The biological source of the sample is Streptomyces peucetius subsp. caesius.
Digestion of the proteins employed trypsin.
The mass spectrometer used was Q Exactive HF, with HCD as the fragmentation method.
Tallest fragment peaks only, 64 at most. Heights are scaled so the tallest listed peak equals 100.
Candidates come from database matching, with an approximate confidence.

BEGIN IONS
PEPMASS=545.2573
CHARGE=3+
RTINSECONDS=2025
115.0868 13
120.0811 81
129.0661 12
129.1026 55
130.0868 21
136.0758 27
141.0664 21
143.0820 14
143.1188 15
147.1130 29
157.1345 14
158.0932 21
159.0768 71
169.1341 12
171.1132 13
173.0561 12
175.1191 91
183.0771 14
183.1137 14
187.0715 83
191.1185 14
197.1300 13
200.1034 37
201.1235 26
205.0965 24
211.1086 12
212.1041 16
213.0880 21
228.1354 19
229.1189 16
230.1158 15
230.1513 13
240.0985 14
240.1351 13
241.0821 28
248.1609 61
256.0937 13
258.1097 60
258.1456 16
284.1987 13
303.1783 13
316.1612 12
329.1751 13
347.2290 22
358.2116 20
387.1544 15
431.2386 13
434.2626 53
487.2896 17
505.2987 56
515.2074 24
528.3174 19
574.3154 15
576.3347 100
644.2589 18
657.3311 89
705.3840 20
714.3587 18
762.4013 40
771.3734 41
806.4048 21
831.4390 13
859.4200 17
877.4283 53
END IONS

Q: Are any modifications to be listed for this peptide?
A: None to report.

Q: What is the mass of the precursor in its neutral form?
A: The neutral mass is 1632.750 Da, from (m/z − 1.00728) × 3.

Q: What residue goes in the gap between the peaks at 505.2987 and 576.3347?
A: Taking the difference yields 71.0360, in agreement with alanine (A), residue mass 71.0371.

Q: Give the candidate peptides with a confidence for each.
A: DAAQEEIDGEAASVTK - 99%

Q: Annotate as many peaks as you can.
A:
115.0868,internal AA-CO
129.1026,y1-H2O
130.0868,y1-NH3
143.0820,internal AA
147.1130,y1
159.0768,a2
173.0561,internal DG
183.1137,internal VT-H2O
187.0715,b2
200.1034,internal AQ
201.1235,internal VT
229.1189,internal ID
230.1158,a3
230.1513,y2-H2O
240.0985,b3-H2O
240.1351,internal ASV-H2O
248.1609,y2
258.1097,b3
258.1456,internal ASV
347.2290,y3
387.1544,internal QEE
434.2626,y4
487.2896,y5-H2O
505.2987,y5
515.2074,b5
576.3347,y6
644.2589,b6
705.3840,y7
762.4013,y8
859.4200,y9-H2O
877.4283,y9

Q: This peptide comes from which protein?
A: C4-type zinc ribbon domain-containing protein (OGH68_10120, A0ABY6IJV6), residues 154 to 169.

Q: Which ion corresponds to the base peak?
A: What appears at m/z 576.3347 is y6, namely the last 6 residues (AASVTK), charge 1+.